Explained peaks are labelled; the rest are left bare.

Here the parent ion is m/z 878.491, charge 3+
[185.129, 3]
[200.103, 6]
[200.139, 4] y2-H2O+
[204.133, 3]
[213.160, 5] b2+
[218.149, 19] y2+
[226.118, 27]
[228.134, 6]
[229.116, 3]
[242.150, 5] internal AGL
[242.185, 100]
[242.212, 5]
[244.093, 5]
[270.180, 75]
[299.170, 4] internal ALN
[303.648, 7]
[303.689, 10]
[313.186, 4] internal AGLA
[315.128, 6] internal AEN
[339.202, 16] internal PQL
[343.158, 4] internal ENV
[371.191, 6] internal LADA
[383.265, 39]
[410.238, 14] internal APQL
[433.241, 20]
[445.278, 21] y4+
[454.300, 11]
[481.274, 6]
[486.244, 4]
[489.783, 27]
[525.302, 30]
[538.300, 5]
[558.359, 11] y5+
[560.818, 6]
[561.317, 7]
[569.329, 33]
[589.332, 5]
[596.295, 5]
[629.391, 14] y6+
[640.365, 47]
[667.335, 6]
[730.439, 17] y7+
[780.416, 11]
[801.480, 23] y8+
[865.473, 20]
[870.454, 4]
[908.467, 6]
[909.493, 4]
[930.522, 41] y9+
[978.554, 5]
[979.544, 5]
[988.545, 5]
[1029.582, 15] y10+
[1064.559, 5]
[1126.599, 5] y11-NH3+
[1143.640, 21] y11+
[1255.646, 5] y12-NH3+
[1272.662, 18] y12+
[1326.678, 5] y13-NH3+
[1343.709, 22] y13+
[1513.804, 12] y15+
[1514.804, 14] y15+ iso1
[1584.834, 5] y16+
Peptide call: VLLADAPQLKAGLAENVEATALNIAK
Probability correct: 0.90
Could also be: none close
Modifications: none; Explained intensity: 37%; Bond coverage: 14 of 25; Protein match: Electron transfer flavoprotein subunit alpha/FixB family protein (E3D37_46025, A0AAX2RAL6); Location: 57-82; Residues whose order the peaks leave open: V1-L2, L3-K10, G12-L13, N23-I24, A25-K26

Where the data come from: This sample is of Burkholderia sp. H5.7(2011) origin. Conditions of this sample: strain: SRS-46; genome: SAMN08567954; material: cells; treatment: untreated (no uranium); dose: 0 µM uranium; time: 1 day; medium: 4 M medium with 0.04% yeast extract. Cleavage enzyme: trypsin. Instrument used: Q Exactive.